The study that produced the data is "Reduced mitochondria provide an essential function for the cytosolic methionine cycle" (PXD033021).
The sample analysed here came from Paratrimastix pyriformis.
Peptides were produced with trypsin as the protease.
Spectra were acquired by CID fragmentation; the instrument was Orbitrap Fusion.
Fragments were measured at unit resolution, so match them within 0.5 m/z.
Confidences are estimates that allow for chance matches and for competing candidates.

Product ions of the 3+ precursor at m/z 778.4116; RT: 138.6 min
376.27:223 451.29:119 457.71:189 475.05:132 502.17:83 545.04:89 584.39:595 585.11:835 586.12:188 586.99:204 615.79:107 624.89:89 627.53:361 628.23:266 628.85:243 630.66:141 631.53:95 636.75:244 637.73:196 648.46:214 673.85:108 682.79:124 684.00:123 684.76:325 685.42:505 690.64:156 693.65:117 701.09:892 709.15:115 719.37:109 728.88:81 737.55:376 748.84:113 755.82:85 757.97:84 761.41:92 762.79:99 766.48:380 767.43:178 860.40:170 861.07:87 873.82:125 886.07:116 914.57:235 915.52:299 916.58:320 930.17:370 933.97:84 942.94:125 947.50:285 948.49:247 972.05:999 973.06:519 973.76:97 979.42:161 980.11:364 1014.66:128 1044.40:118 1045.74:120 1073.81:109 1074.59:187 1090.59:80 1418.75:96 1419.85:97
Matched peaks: y4 (502.17), b11-18(2+) (684.76), b12(2+) (737.55), y15(2+) (766.48), y8 (860.40), b16(2+) (916.58), y9 (947.50), b18-18(2+) (1014.66)
Candidate: (+229.16)-MIVDNVGDVTISN(+0.98)DGATILR [0.60]; something unlisted [0.40]